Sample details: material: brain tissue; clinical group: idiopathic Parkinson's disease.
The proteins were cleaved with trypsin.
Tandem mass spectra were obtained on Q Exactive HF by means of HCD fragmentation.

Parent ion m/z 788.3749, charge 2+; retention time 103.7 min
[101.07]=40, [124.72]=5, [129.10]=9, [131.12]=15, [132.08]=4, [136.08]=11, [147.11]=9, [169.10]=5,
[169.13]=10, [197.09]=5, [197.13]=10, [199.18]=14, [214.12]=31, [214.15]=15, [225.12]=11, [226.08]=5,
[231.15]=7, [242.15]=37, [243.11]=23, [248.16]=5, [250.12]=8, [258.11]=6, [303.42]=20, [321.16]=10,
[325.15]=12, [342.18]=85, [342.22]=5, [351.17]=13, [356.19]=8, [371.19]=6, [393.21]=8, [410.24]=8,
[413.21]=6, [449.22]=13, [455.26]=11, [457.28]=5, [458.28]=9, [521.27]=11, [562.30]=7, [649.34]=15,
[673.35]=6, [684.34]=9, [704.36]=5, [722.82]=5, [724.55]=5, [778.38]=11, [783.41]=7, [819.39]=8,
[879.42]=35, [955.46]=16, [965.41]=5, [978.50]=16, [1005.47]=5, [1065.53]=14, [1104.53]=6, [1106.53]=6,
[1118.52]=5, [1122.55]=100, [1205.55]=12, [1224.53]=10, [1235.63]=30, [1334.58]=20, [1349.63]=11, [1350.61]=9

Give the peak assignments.
147.11 y1 +K, 248.16 y2 +T, 351.17 y3 +C, 521.27 y5 +GI, 684.34 y6 +Y, 783.41 y7 +V, 955.46 y9 +GD, 1118.52 y10 +Y, 1205.55 y11 +S, 1334.58 y12 +E, 242.15 b2 +IQ, 371.19 b3 +E, 129.10 y1-H2O, 722.82 y13-H2O++, 225.12 b2-NH3, 214.15 a2, 101.07 Imm-Q, 136.08 Imm-Y

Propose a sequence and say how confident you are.
IQESYGDVYGICTK
Estimated confidence: 0.99
Alternatives: none found

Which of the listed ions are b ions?
b2 and b3.

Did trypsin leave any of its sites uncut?
None.

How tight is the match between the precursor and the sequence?
The error is +4.2 ppm relative to the theoretical m/z of 788.3716.

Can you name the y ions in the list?
y1, y2, y3, y5, y6, y7, y9, y10, y11 and y12.